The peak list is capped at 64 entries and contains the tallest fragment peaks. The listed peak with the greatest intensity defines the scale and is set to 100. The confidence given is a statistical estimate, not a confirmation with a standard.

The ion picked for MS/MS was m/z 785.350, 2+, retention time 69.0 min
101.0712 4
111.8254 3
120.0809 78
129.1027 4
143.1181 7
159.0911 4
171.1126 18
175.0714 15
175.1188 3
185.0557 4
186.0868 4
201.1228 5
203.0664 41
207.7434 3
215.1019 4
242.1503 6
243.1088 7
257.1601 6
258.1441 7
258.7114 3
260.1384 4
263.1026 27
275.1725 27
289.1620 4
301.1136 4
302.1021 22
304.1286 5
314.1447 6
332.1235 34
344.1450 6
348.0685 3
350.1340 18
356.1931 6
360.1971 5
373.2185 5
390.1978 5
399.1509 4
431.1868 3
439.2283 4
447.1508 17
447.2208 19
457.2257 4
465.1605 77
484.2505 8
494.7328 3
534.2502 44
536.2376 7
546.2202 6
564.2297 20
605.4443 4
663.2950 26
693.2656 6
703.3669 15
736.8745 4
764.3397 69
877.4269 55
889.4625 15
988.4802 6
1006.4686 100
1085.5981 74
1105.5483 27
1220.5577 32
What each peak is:
1006.4686: y9
120.0809: imm F
465.1605: b4
764.3397: y7
877.4269: y8
534.2502: y5
203.0664: b2
332.1235: b3-H2O
1220.5577: y11
1105.5483: y10
263.1026: internal FD
275.1725: y2
663.2950: y6
564.2297: b5
447.2208: y4
350.1340: b3
447.1508: b4-H2O
175.0714: a2
258.1441: y2-NH3
536.2376: a5
257.1601: y2-H2O
344.1450: internal DVE
693.2656: b6
546.2202: b5-H2O
390.1978: y3
215.1019: internal DV
301.1136: internal GDQ
129.1027: y1-H2O
185.0557: b2-H2O
457.2257: internal DVEL
101.0712: imm Q
494.7328: y9-H2O 2+
Call: DSFDVELTESGDQK
Probability: 0.99
Monoisotopic mass: 1568.6842 Da; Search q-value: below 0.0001; Precursor neutral mass: 1568.685 Da

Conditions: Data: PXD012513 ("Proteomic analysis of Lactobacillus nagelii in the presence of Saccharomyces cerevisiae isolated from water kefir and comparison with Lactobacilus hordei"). Recorded for this sample: organism: Liquorilactobacillus hordei; strain: TMW 1.1822; material: whole culture cells; treatment: none (single culture); time: 10 hour; medium: water kefir medium. Protein digestion was performed with trypsin. Spectra were acquired by HCD fragmentation; the instrument was Q Exactive HF.